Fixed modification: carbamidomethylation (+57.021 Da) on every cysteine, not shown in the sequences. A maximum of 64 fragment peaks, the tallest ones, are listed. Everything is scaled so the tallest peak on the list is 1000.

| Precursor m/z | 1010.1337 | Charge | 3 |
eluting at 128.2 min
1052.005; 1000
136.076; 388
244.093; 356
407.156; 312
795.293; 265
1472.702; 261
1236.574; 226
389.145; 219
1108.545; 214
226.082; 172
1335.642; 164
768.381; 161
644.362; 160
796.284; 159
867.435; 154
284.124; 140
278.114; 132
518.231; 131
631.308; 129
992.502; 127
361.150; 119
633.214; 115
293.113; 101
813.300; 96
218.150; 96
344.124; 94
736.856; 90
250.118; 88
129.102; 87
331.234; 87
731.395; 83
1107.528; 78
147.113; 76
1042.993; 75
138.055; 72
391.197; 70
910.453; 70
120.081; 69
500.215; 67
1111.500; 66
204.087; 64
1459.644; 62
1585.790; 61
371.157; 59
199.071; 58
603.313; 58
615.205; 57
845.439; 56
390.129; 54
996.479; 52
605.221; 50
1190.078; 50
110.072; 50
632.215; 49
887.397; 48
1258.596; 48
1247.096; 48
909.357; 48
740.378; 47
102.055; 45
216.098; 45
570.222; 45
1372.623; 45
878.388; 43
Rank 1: ENYENYIPADSFIHVEDFNSPSELAK 0.99
Formula: C136H194N32O47 | Matched intensity: 80% | Cleavages seen: 19 of 25 | From protein: 4-galactosyl-N-acetylglucosaminide 3-alpha-L-fucosyltransferase 9 (Fut9, O88819) | Protein positions: 275-300 | Protein's organism: Mus musculus | Neutral mass: 3027.379 Da | Order taken from the database: E1-N2, P8-D10, S11-F12, P21-E23
Peak identities:
1052.005; 1000 <y19²⁺>
136.076; 388 <Y immonium>
244.093; 356 <b2>
407.156; 312 <b3>
795.293; 265 <b6-H2O>
1472.702; 261 <y13>
1236.574; 226 <y11>
389.145; 219 <b3-H2O>
1108.545; 214 <y20²⁺>
226.082; 172 <b2-H2O>
1335.642; 164 <y12>
768.381; 161 <unassigned>
644.362; 160 <y6>
796.284; 159 <b6-NH3>
867.435; 154 <unassigned>
284.124; 140 <internal-PAD>
278.114; 132 <internal-NY>
518.231; 131 <unassigned>
631.308; 129 <internal-PADSFI>
992.502; 127 <y9>
361.150; 119 <unassigned>
633.214; 115 <b5-NH3>
293.113; 101 <internal-YE>
813.300; 96 <b6>
218.150; 96 <y2>
344.124; 94 <unassigned>
736.856; 90 <y13²⁺>
250.118; 88 <internal-NY-CO>
129.102; 87 <y1-H2O>
331.234; 87 <y3>
731.395; 83 <y7>
1107.528; 78 <y10>
147.113; 76 <y1>
1042.993; 75 <y19-H2O²⁺>
138.055; 72 <unassigned>
391.197; 70 <internal-NYI>
910.453; 70 <y16²⁺>
120.081; 69 <F immonium>
500.215; 67 <unassigned>
1111.500; 66 <unassigned>
204.087; 64 <unassigned>
1459.644; 62 <unassigned>
1585.790; 61 <y14>
371.157; 59 <internal-PADS>
199.071; 58 <unassigned>
603.313; 58 <unassigned>
615.205; 57 <unassigned>
845.439; 56 <y8>
390.129; 54 <b3-NH3>
996.479; 52 <unassigned>
605.221; 50 <unassigned>
1190.078; 50 <y21²⁺>
110.072; 50 <H immonium>
632.215; 49 <unassigned>
887.397; 48 <unassigned>
1258.596; 48 <unassigned>
1247.096; 48 <y22²⁺>
909.357; 48 <b7-NH3>
740.378; 47 <unassigned>
102.055; 45 <a1>
216.098; 45 <a2>
570.222; 45 <internal-YENY>
1372.623; 45 <unassigned>
878.388; 43 <unassigned>

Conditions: Sample from Mus musculus. Sample conditions: genotype: wild type; material: kidney; extract: integral membrane fraction (carbonate-extracted); time: adult. Digestion was done with trypsin.